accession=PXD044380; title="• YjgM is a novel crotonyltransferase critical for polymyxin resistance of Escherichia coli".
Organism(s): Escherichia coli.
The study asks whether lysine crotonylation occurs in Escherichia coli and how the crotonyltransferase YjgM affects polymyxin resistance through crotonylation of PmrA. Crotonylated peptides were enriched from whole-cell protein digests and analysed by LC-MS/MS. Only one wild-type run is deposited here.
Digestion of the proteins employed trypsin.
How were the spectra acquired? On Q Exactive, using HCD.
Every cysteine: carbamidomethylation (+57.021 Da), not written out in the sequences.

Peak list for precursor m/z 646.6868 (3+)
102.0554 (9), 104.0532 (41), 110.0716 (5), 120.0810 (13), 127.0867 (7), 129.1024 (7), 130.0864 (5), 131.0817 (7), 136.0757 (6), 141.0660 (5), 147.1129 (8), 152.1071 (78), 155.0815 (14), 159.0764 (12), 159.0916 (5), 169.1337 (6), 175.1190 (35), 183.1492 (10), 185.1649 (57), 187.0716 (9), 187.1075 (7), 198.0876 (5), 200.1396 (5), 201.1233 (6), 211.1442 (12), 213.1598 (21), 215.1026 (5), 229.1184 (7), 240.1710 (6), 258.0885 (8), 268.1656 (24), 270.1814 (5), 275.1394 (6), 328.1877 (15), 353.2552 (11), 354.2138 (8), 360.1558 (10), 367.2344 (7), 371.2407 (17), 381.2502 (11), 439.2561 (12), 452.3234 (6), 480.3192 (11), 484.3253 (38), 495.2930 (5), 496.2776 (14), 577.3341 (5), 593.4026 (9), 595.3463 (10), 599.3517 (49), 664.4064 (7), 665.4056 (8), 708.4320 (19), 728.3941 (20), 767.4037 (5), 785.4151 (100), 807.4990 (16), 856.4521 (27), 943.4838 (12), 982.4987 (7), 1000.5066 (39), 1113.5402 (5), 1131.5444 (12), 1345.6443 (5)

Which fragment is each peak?
175.1190 → y1
371.2407 → y2
484.3253 → y3
599.3517 → y4
728.3941 → y5
785.4151 → y6
856.4521 → y7
943.4838 → y8
1000.5066 → y9
1131.5444 → y10
1345.6443 → y12
213.1598 → b2
270.1814 → b3
367.2344 → b4
480.3192 → b5
593.4026 → b6
708.4320 → b7
807.4990 → b8
354.2138 → y2-NH3
767.4037 → y6-H2O
982.4987 → y9-H2O
1113.5402 → y10-H2O
185.1649 → a2
452.3234 → a5
127.0867 → internal GP-CO
131.0817 → internal SA-CO
141.0660 → internal SA-H2O
155.0815 → internal GP
159.0764 → internal SA
183.1492 → internal PL-CO
187.0716 → internal GE
187.1075 → internal DV-CO
201.1233 → internal ID-CO
211.1442 → internal PL
215.1026 → internal DV
229.1184 → internal ID
268.1656 → internal GPL
328.1877 → internal IDV
381.2502 → internal GPLI
439.2561 → internal PLID
102.0554 → Imm-E
104.0532 → Imm-M

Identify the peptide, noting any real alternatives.
LVGPLIDVMGSAGEDLK[+68.0262]R (prob. 99%)

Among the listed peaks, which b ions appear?
b2, b3, b4, b5, b6, b7 and b8.